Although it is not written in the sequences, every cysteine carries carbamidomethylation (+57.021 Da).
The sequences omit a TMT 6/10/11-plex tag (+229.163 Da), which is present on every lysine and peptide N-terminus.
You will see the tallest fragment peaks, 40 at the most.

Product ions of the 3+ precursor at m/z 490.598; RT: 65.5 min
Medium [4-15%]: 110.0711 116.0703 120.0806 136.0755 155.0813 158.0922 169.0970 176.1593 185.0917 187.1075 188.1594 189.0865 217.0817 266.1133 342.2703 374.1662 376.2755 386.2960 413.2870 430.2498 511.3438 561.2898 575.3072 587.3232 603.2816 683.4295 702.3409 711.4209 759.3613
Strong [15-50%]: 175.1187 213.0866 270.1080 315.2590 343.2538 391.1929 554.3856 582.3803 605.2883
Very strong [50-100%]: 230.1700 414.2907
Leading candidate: IAPAEGPDVSER (prob. 99%)
Mods: only the fixed ones
Elemental formula: C60[13C]4H105N16[15N]O22
Calculated mass: 1468.7725 Da
Share of listed intensity explained: 85%
Bonds covered: 9 of 11
Peak annotations:
b2 414.2907
whole tag 230.1700
b1 343.2538
b4 582.3803
y5 605.2883
y1 175.1187
a1 315.2590
internal-PD 213.0866
y3 391.1929
a4 554.3856
internal-GPD 270.1080
y6 702.3409
y7 759.3613
b3 511.3438
y1-17 158.0922
a2 386.2960
y3-17 374.1662
internal-SE 217.0817
internal-GP 155.0813
b5 711.4209
internal-AP 169.0970
internal-PD-28 185.0917
internal-VS 187.1075
a5 683.4295
internal-SE-28 189.0865

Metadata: The material is from Homo sapiens. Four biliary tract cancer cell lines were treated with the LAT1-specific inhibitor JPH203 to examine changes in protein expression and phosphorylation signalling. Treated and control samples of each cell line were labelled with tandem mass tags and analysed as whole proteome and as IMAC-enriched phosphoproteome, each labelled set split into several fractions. Recorded for this sample: strain: KKU-213; material: biliary tract cancer cells; extract: whole proteome. The digestion used trypsin. Source instrument: Q Exactive.